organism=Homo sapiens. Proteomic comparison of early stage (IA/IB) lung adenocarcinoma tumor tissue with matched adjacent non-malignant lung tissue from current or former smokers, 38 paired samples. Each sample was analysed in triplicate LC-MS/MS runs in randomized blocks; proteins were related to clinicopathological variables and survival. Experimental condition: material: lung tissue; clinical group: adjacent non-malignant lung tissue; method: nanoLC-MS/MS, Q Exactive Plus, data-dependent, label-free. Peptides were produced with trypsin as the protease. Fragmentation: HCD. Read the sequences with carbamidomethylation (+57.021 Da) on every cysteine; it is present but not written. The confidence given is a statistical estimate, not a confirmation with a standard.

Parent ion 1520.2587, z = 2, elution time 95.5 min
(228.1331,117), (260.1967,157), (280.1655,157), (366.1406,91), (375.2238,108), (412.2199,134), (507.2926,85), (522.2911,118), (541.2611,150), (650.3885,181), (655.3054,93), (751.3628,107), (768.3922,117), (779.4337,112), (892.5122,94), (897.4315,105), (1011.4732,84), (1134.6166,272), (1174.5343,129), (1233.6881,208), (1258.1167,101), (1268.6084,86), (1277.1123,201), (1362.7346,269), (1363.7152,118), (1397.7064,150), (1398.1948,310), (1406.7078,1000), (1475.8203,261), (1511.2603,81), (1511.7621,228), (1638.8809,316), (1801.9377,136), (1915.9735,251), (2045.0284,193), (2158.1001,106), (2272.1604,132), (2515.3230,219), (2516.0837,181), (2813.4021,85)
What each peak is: 260.1967 -> y2 +IK | 375.2238 -> y3 +D | 522.2911 -> y4 +F | 650.3885 -> y5 +K | 779.4337 -> y6 +E | 892.5122 -> y7 +L | 1134.6166 -> y9 +NQ | 1233.6881 -> y10 +V | 1362.7346 -> y11 +E | 1475.8203 -> y12 +L | 1638.8809 -> y13 +Y | 1801.9377 -> y14 +Y | 1915.9735 -> y15 +N | 2045.0284 -> y16 +E | 2158.1001 -> y17 +L | 2272.1604 -> y18 +N | 1258.1167 -> y20++ +NE | 1406.7078 -> y23++ +PTV | 228.1331 -> b2 +NI | 768.3922 -> b7 | 1397.7064 -> y23-H2O++ | 1398.1948 -> y23-NH3++ | 507.2926 -> b5-H2O | 751.3628 -> b7-NH3 | 1511.2603 -> precursor-H2O++ | 1511.7621 -> precursor-NH3++ | 412.2199 -> int. PTVN | 541.2611 -> int. PTVNE | 655.3054 -> int. PTVNEN
First choice: NIPTVNENLENYYLEVNQLEKFDIK
Probability: 90%
Next best: none in contention
Modifications: none; Formula: C137H211N33O45; Calculated mass: 3038.5237 Da; Mass error: -6.9 ppm; Protein: Lumican (LUM, P51884); Protein positions: 268-292; Species: Homo sapiens; Residues whose order the peaks leave open: N1-I2, P3-V5, N6-E7, N17-Q18, I24-K25